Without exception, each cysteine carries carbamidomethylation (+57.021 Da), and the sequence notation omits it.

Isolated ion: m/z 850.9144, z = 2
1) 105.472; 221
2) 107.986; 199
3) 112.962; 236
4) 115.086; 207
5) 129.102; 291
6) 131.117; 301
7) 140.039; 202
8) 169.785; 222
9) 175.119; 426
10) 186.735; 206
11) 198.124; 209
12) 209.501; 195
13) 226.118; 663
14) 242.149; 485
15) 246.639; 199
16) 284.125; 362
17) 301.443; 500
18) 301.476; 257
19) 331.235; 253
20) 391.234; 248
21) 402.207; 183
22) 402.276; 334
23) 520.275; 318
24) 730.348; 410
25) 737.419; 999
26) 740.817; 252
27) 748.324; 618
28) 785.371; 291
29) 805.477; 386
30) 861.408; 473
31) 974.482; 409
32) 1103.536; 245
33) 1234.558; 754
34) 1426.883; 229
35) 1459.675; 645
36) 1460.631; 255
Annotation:
y(1) 175.12
y(7) 748.32
y(8) 861.41
y(10) 1103.54
y(13) 1459.68
y(13)^2+ 730.35
b(2) 242.15
y(14)-18^2+ 785.37
Call: IQPQMELLEQGSGDR
Chance of being right: 99%
Chemical formula: C70H117N21O26S | Precursor mass error: -3.3 ppm | Matched intensity: 28% | Bonds covered: 5 of 14 | Observed mass: 1699.814 Da

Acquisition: The sample was sourced from Sus scrofa domesticus. Proteins were cut into peptides with trypsin. Recorded with HCD fragmentation (instrument: Q Exactive HF).